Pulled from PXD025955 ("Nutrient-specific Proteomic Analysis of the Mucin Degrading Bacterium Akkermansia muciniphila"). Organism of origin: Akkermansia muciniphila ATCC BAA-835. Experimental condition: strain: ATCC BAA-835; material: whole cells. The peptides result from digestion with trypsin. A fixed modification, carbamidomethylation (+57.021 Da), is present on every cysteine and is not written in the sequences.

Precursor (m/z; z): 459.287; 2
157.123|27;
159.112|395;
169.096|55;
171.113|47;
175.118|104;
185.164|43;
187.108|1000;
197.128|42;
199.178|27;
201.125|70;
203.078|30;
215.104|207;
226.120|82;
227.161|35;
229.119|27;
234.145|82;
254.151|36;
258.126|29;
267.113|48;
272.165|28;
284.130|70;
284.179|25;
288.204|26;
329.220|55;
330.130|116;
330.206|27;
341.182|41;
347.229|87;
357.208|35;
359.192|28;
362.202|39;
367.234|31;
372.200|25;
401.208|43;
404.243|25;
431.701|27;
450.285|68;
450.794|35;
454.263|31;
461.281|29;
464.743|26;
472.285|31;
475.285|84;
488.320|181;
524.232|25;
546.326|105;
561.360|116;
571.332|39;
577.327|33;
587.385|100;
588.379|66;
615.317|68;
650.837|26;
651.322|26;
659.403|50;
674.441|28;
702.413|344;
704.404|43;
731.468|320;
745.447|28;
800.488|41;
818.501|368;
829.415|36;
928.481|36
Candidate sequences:
- VSGLTILSK: very strong
PTMs: none; Calculated monoisotopic mass: 916.5593 Da; Intensity explained: 53%; Cleavages seen: 6 of 8; Neutral mass: 916.559 Da
What each peak is: a2+ = 159.11 | b2-H2O+ = 169.10 | internal-GL = 171.11 | b2+ = 187.11 | internal-LS = 201.13 | b3-H2O+ = 226.12 | y2+ = 234.15 | y3-H2O+ = 329.22 | y3-NH3+ = 330.21 | y3+ = 347.23 | b4+ = 357.21 | internal-SGLT = 359.19 | parent-H2O++ = 450.29 | y5+ = 561.36 | y6+ = 674.44 | y7+ = 731.47 | y8-H2O+ = 800.49 | y8+ = 818.50